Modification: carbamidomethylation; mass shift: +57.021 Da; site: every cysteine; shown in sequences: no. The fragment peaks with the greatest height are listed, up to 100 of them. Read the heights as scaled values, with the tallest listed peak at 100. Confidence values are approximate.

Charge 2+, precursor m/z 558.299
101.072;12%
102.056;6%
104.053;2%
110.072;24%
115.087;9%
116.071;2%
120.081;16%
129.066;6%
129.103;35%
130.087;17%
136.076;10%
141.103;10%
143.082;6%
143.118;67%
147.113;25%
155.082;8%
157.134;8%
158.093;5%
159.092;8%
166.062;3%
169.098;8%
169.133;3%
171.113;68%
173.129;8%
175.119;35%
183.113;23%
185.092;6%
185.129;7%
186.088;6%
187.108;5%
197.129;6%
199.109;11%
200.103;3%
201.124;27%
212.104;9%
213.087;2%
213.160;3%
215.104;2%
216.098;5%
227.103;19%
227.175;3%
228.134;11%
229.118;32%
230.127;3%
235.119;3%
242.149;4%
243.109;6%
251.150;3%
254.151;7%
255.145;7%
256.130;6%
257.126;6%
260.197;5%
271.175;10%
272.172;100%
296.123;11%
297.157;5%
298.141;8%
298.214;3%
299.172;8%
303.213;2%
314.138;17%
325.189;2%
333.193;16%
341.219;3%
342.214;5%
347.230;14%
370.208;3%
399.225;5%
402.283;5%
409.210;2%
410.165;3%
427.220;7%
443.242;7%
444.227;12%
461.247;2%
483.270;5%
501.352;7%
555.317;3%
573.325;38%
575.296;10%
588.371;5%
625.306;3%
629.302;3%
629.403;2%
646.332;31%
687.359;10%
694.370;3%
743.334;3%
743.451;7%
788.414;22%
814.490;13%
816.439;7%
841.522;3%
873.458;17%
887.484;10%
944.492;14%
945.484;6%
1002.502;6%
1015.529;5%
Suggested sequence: LDVTNPESIK (prob. 0.99)
Modified residues: none
Chemical formula: C48H82N12O18
Calculated monoisotopic mass: 1114.5870 Da
Explained intensity: 22%
Cleavages seen: 7 of 9
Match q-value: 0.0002
Fragment matches:
102.056 → immonium E
129.103 → y1-H2O
130.087 → y1-NH3
147.113 → y1
201.124 → a2
229.118 → b2
260.197 → y2
347.230 → y3
555.317 → y5-H2O
573.325 → y5
788.414 → y7
887.484 → y8
1002.502 → y9

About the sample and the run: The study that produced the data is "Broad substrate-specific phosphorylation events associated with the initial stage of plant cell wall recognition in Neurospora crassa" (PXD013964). Source organism: Neurospora crassa. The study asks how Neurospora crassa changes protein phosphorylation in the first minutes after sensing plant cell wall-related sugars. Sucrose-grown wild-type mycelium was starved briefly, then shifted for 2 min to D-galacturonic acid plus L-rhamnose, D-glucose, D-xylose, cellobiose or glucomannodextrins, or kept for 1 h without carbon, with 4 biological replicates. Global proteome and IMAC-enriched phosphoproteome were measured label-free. Sample details: strain: FGSC 2489; genotype: wild type; medium: Vogel's salts, pre-grown on 2% sucrose; treatment: D-galacturonic acid + L-rhamnose; dose: 1 mM each; time: 2 minute. The digest was prepared with trypsin. Instrument used: Q Exactive.